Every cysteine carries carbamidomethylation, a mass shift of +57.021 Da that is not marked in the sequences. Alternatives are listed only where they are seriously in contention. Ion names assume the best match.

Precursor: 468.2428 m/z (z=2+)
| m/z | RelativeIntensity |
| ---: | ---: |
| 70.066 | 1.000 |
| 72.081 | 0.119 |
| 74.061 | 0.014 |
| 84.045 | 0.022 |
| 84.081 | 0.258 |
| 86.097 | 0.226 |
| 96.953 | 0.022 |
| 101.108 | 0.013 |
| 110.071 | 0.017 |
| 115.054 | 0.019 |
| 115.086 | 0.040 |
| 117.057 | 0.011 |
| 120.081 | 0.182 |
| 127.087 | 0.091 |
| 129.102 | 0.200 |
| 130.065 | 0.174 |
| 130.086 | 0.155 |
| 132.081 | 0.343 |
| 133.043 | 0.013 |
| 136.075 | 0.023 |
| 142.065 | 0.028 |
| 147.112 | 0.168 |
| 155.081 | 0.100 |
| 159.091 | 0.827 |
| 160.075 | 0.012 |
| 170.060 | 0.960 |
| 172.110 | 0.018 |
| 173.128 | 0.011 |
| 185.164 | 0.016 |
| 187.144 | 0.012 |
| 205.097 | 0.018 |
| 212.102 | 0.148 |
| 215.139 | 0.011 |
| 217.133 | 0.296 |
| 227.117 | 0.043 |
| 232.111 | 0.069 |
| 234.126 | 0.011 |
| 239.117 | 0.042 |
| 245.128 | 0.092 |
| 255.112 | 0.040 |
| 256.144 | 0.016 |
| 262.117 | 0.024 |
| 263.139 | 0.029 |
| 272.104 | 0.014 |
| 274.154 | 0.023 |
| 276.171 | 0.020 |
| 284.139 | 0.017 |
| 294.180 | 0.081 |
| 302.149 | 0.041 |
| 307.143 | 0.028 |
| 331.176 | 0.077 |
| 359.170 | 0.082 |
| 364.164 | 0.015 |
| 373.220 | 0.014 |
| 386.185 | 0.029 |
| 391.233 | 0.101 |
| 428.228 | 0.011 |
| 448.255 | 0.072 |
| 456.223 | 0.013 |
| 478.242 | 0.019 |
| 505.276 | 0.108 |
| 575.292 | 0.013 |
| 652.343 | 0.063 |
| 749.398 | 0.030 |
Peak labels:
| m/z | ion |
|---|---|
| 147.112 | y1 +K |
| 294.180 | y2 +F |
| 391.233 | y3 +P |
| 448.255 | y4 +G |
| 505.276 | y5 +G |
| 652.343 | y6 +F |
| 749.398 | y7 +P |
| 284.139 | b2 +WP |
| 129.102 | y1-H2O |
| 130.086 | y1-NH3 |
| 276.171 | y2-H2O |
| 373.220 | y3-H2O |
| 256.144 | a2 |
| 127.087 | int(GP-CO) |
| 155.081 | int(GP) |
| 205.097 | int(FG) |
| 212.102 | int(GGP) |
| 217.133 | int(PF-CO) |
| 245.128 | int(PF) |
| 262.117 | int(FGG) |
| 302.149 | int(PFG) |
| 359.170 | int(PFGG) |
| 456.223 | int(PFGGP) |
| 70.066 | imm. P |
| 84.081 | imm. K-NH3 |
| 101.108 | imm. K |
| 120.081 | imm. F |
| 159.091 | imm. W |
Hits:
* WPFGGPFK [firm, 98%]
Modified residues: none
Elemental formula: C49H62N10O9
Calculated monoisotopic mass: 934.4701 Da
Error: +1.0 ppm
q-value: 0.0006
Termini: one end was not made by the enzyme
Residues whose order the peaks leave open: none

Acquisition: Proteins were proteolysed with trypsin. Fragmentation by HCD.